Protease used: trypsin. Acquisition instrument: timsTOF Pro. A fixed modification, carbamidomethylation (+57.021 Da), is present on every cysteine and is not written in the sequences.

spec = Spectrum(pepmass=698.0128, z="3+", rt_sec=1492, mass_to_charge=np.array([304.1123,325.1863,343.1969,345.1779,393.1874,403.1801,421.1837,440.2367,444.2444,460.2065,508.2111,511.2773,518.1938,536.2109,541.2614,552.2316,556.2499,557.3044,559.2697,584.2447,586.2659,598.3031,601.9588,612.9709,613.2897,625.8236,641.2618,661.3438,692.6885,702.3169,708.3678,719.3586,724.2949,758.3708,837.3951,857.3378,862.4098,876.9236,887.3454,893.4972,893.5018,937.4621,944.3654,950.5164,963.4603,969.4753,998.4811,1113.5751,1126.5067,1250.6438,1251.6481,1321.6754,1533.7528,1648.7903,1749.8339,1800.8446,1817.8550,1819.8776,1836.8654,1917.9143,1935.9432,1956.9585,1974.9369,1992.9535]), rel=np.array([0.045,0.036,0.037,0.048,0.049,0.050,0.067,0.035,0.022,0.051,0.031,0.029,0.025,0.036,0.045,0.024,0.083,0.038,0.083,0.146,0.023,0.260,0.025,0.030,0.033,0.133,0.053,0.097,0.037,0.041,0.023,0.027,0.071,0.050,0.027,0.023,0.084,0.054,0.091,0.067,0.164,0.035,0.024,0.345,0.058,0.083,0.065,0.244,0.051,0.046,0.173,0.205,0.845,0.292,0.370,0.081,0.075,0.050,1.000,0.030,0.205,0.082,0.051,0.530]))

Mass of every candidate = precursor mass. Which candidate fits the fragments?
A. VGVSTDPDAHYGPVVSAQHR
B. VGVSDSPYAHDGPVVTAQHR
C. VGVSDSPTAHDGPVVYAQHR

Answer: A

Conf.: almost certain, 99%
Fragment annotation:
304.1123  int STD
325.1863  b4-H2O
343.1969  b4
345.1779  int GVST
403.1801  int VSTD
421.1837  int PDAH
440.2367  y3
444.2444  b5
511.2773  y4
541.2614  b6-H2O
557.3044  y10^2
559.2697  b6
584.2447  int PDAHY
598.3031  y5
625.8236  y11^2
661.3438  y12^2
758.3708  y14-H2O^2
893.4972  y8
950.5164  y9
1113.5751  y10
1250.6438  y11
1321.6754  y12
1533.7528  y14
1648.7903  y15
1749.8339  y16
1836.8654  y17
1917.9143  b19
1935.9432  y18
1974.9369  y19-H2O
1992.9535  y19